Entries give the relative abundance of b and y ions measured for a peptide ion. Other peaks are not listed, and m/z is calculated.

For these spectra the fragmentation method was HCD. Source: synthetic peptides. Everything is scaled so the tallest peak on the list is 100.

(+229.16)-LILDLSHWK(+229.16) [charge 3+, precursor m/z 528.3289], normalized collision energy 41
mz[562.355]=100 <y2>
mz[684.449]=96 <b4>
mz[376.276]=63 <y1>
mz[456.338]=35 <b2>
mz[343.254]=30 <b1>
mz[350.211]=21 <y3(2+)>
mz[797.533]=19 <b5>
mz[569.422]=17 <b3>
mz[884.565]=17 <b6>
mz[699.414]=10 <y3>
mz[786.446]=6 <y4>
mz[393.727]=4 <y4(2+)>
mz[450.269]=1 <y5(2+)>
mz[899.530]=1 <y5>
mz[1014.557]=1 <y6>

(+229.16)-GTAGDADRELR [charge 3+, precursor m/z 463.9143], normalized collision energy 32
mz[380.209]=100 <y6(2+)>
mz[631.325]=60 <b5>
mz[551.770]=33 <b9(2+)>
mz[288.203]=32 <y2>
mz[287.177]=29 <y4(2+)>
mz[175.119]=25 <y1>
mz[552.276]=21 <y10(2+)>
mz[608.312]=15 <b10(2+)>
mz[516.298]=13 <b4>
mz[817.389]=11 <b7>
mz[487.249]=9 <b8(2+)>
mz[459.276]=7 <b3>
mz[388.239]=6 <b2>
mz[417.246]=6 <y3>
mz[702.362]=3 <b6>
mz[437.723]=2 <y7(2+)>
mz[501.752]=2 <y9(2+)>
mz[344.690]=1 <y5(2+)>

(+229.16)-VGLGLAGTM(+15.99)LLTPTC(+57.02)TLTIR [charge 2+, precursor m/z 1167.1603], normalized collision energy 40
mz[556.366]=100 <b4>
mz[386.260]=84 <b2>
mz[961.514]=76 <y8>
mz[669.450]=74 <b5>
mz[329.239]=66 <b1>
mz[499.344]=57 <b3>
mz[175.119]=49 <y1>
mz[740.487]=46 <b6>
mz[898.556]=31 <b8>
mz[1062.561]=28 <y9>
mz[797.508]=26 <b7>
mz[1175.645]=24 <y10>
mz[1288.729]=23 <y11>
mz[502.335]=12 <y4>
mz[1045.591]=12 <b9>
mz[1372.807]=12 <b12>
mz[288.203]=11 <y2>
mz[603.382]=11 <y5>
mz[763.413]=11 <y6>
mz[389.251]=10 <y3>
mz[1271.760]=6 <b11>
mz[864.461]=4 <y7>
mz[1593.834]=2 <y14>

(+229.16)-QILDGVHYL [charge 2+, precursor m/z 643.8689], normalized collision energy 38
mz[855.514]=100 <b6>
mz[756.445]=76 <b5>
mz[496.790]=34 <b7(2+)>
mz[699.424]=33 <b4>
mz[471.313]=22 <b2>
mz[432.224]=19 <y3>
mz[358.229]=18 <b1>
mz[295.165]=12 <y2>
mz[584.397]=11 <b3>
mz[578.322]=4 <b8(2+)>
mz[588.314]=3 <y5>
mz[992.573]=3 <b7>

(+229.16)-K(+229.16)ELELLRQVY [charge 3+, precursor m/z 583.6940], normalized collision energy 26
mz[358.739]=100 <b2(2+)>
mz[479.802]=85 <b4(2+)>
mz[536.344]=73 <b5(2+)>
mz[592.886]=60 <b6(2+)>
mz[415.281]=47 <b3(2+)>
mz[670.937]=47 <b7(2+)>
mz[182.081]=38 <y1>
mz[1033.604]=35 <y8>
mz[791.477]=33 <y6>
mz[784.500]=28 <b9(2+)>
mz[920.520]=28 <y7>
mz[294.218]=25 <b1(2+)>
mz[1162.647]=15 <y9>
mz[281.150]=12 <y2>
mz[678.393]=12 <y5>
mz[409.208]=8 <y3>
mz[734.966]=8 <b8(2+)>